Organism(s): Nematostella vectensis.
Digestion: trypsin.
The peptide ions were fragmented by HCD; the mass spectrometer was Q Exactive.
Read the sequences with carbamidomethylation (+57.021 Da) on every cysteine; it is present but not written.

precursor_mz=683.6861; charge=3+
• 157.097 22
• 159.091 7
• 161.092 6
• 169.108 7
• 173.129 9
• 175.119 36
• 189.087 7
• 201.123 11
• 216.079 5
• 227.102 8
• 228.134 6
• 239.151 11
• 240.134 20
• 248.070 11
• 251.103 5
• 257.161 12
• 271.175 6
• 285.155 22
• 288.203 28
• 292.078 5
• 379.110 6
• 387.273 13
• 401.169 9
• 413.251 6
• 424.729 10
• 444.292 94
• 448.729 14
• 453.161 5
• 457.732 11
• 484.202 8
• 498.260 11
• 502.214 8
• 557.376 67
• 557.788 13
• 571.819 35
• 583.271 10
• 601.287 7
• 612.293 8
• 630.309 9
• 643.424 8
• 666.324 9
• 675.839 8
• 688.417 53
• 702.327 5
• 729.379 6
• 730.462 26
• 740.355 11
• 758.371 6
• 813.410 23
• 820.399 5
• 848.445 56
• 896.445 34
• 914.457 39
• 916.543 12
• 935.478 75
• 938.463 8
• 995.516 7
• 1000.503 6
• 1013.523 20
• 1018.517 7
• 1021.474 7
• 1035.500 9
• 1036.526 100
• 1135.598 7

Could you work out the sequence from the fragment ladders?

The 3+ precursor at m/z 683.6861 corresponds to a neutral mass of 2048.036 Da.

y-ion ladder, read starting at the C-terminus, from H2O plus a proton (19.018):
y1 175.119: +156.101 = R
y2 288.203: +113.084 = L/I
y3 387.273: +99.070 = V
y4 444.292: +57.019 = G
y5 557.376: +113.084 = L/I
y6 688.417: +131.041 = M
y7 848.445: +160.028 = C(+57.02)
y8 935.478: +87.033 = S
y9 1036.526: +101.048 = T
y10 1135.598: +99.072 = V
From the final y ion to the whole peptide (MH+): 913.45 = a gap, left open

In the b series, reading runs from the N-terminus and begins at a proton (1.007):
b(n) 157.097: +156.090 = possibly R, or G + V (order not shown)
b(n) 285.155: +128.058 = Q
b(n) 413.251: +128.096 = K
b(n) 813.410: +400.159 = a gap, left open
b(n) 914.457: +101.047 = T
b(n) 1013.523: +99.066 = V

Result: <156.090>QK<400.159>TVTSCMLGVLR, incomplete where a mass is shown. Any L could be I.

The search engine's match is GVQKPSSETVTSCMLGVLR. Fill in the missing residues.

156.090: GV, 156.090 by calculation
400.159: PSSE, 400.159 by calculation
Calculated mass 2048.039 Da; observed 2048.036 Da.

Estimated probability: 99%
Annotation:
b2	157.097
internal-TS-CO	161.092
internal-TV-CO	173.129
y1	175.119
internal-TS	189.087
internal-TV	201.123
internal-VQ	228.134
internal-SC	248.070
a3	257.161
y2-NH3	271.175
b3	285.155
y2	288.203
internal-CM	292.078
internal-SCM	379.110
y3	387.273
internal-PSSE	401.169
b4	413.251
y7^2	424.729
y4	444.292
b9-H2O^2	448.729
b9^2	457.732
b10-H2O^2	498.260
internal-PSSET	502.214
y5	557.376
b11^2	557.788
internal-PSSETV	601.287
y6	688.417
b8	813.410
y7	848.445
b9-H2O	896.445
b9	914.457
y8	935.478
y17-NH3^2	938.463
b10-H2O	995.516
b10	1013.523
y9-H2O	1018.517
y9	1036.526
y10	1135.598